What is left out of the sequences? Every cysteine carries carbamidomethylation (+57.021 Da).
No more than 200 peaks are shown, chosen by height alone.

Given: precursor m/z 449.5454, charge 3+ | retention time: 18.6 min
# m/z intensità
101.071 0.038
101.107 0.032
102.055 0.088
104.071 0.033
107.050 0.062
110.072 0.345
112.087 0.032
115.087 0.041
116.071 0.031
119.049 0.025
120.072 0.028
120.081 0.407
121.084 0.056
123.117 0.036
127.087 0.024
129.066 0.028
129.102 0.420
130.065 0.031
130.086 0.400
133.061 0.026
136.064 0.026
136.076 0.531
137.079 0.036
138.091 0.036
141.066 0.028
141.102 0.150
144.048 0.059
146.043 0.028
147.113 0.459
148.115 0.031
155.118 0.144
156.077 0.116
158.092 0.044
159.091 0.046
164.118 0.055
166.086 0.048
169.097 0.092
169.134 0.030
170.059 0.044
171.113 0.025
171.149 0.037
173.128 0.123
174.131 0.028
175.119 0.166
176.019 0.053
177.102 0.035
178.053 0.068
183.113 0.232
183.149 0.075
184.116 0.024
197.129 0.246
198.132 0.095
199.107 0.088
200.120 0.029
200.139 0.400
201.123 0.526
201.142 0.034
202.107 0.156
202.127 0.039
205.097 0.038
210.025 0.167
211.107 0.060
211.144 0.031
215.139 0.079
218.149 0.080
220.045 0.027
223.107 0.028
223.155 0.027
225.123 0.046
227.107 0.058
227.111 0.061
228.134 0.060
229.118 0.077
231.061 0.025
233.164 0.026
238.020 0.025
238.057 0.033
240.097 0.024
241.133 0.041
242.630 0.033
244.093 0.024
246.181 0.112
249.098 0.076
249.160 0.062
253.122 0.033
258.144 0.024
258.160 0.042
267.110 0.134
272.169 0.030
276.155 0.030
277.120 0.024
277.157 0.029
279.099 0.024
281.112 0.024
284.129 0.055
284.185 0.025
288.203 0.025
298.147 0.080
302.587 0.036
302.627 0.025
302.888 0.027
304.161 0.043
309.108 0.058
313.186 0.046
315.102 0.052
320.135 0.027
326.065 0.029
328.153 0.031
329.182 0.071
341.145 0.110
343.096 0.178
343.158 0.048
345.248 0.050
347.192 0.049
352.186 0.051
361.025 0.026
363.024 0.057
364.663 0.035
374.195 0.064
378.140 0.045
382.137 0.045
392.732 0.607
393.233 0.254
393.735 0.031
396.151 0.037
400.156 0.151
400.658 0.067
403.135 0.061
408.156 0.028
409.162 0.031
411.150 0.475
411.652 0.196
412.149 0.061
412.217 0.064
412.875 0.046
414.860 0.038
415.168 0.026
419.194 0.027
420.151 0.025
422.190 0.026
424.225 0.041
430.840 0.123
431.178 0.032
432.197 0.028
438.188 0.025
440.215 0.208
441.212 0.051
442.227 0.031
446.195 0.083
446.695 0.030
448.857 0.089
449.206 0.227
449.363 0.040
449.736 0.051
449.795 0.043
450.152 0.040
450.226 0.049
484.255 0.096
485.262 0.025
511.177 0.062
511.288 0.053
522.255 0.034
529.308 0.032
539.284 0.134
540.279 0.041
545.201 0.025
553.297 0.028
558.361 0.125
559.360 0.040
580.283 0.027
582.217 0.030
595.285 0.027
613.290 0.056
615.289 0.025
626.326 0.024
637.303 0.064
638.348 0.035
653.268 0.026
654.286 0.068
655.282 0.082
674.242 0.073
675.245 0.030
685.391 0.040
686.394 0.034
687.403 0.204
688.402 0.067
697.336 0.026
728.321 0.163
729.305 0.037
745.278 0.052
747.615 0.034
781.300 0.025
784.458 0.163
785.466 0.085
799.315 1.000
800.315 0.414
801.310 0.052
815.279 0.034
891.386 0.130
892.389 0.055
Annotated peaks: immonium K = 101.107; immonium E = 102.055; immonium H = 110.072; y1-H2O = 129.102; y1-NH3 = 130.086; immonium Y = 136.076; immonium Y isotope = 137.079; y1 = 147.113; y1 isotope = 148.115; a2 = 200.139; y2-NH3 = 201.123; a2 isotope = 201.142; y2-NH3 isotope = 202.127; b2-NH3 = 211.107; y2 = 218.149; b2 = 228.134; y4++ = 242.630; y5-H2O++ = 298.147; y3-H2O = 329.182; b3 = 343.158; y3 = 347.192; y6++ = 364.663; internal EHE-H2O = 378.140; internal DEH = 382.137; internal EHE = 396.151; y7++ = 446.195; y7++ isotope = 446.695; y4 = 484.255; y4 isotope = 485.262; internal DEHE = 511.177; internal YDEH = 545.201; y5-H2O = 595.285; y5 = 613.290; y6 = 728.321; y7 = 891.386; y7 isotope = 892.389
Sequence: NLDLYDEHEAK
Assignment confidence: near certain
Modifications: none | Intensity explained: 28% | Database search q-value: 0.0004 | Protein match: Plasmodium RESA N-terminal domain-containing protein (PF3D7_0401800, Q8I207) | Protein positions: 356-366 | Residues whose order the peaks leave open: N1-L2

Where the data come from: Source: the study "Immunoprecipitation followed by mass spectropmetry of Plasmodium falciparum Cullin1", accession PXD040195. Sample species: Plasmodium falciparum 3D7. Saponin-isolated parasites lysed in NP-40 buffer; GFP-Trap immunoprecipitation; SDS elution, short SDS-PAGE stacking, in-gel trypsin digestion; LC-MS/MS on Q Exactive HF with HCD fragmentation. Sample conditions: material: parasite lysate (asexual erythrocytic stages); genotype: PfCullin-1 GFP knock-in; treatment: GFP-Trap immunoprecipitation; time: asynchronous culture; medium: RPMI 1640-albumax with human erythrocytes; extract: GFP-Trap eluate, in-gel tryptic digest. Protein digestion was performed with trypsin. These are HCD spectra acquired on Q Exactive HF.